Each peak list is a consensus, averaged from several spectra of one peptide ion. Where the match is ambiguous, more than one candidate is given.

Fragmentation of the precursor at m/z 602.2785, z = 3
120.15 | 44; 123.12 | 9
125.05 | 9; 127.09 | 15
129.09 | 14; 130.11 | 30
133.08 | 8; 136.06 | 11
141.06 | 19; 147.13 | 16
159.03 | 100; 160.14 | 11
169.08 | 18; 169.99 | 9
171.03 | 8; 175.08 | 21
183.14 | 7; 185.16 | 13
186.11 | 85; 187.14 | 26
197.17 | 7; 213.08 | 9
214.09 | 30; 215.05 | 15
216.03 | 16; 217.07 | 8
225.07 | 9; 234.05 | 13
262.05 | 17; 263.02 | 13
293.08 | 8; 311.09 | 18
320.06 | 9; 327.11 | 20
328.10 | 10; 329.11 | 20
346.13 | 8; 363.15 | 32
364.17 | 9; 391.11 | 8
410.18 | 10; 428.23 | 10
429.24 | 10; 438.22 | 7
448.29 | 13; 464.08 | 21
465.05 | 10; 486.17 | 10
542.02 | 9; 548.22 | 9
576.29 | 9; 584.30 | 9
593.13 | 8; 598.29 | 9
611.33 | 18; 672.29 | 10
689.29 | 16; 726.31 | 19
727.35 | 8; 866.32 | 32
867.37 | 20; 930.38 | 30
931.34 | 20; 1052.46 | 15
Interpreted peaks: 120.15 (imm F), 129.09 (y1-H2O), 147.13 (y1), 159.03 (imm W), 186.11 (a2), 197.17 (b2-NH3), 214.09 (b2), 262.05 (y2), 327.11 (b3), 346.13 (y3-NH3), 363.15 (y3), 364.17 (y3 13C), 410.18 (b4-H2O), 428.23 (b4), 438.22 (b7^2), 464.08 (y4), 593.13 (y5-H2O), 611.33 (y5), 672.29 (b6-NH3), 689.29 (b6 or y11^2), 726.31 (y6), 727.35 (y6 13C), 930.38 (y8), 931.34 (y8 13C)
Peptide: NVLTNFWGM(+15.99)N(+0.98)FTTDK 95%
Mods: oxidation on M9 and deamidation on N10 | Bond coverage: 10 of 14

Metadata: Origin (species): Zea mays. These are HCD spectra. Expect fragment mass errors of up to 0.5 m/z.